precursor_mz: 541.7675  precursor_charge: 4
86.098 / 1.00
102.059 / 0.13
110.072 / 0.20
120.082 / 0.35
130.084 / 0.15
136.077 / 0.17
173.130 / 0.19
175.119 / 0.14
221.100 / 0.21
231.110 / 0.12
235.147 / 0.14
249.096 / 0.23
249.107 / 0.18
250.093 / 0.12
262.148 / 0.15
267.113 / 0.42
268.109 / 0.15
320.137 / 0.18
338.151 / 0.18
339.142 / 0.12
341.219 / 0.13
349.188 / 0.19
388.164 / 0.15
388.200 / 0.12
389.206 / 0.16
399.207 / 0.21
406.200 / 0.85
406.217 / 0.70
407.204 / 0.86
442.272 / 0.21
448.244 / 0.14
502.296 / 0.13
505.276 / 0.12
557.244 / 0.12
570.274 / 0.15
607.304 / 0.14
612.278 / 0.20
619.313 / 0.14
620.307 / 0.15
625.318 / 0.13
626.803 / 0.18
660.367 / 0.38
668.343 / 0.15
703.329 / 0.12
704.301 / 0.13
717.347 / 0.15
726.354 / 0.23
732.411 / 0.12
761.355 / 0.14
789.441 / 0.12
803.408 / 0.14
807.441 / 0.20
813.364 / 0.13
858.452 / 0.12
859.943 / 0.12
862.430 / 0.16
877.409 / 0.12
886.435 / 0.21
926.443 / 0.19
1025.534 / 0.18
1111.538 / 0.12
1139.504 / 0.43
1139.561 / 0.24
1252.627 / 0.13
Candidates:
1) VVSC[Carbamidomethyl]LAEGVSHVIIGEDHSR [strong]
Chemical formula: C91H150N28O31S
Matched intensity: 28%
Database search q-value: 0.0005
Source protein: DNA ligase 4 (LIG4, P49917)
Protein positions: 852-871
Taxon: Homo sapiens
Observed mass: 2163.041 Da
Residues the ladder does not order: V1-C4, A6-V9, V12-I13, I14-D17
Marked peaks: y1 at 175.119; y2 at 262.148; y3 at 399.207; y7^2 at 407.204; y9 at 1025.534; y10^3 at 388.200; y11^2 at 625.318; y15^2 at 803.408; y16^2 at 859.943; b11 at 1139.561; b11^2 at 570.274; y4-NH3^2 at 249.107; immonium L/I at 86.098; immonium H at 110.072

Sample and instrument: Sample organism: Homo sapiens. The proteins underwent trypsin digestion. Data were collected on TripleTOF 5600.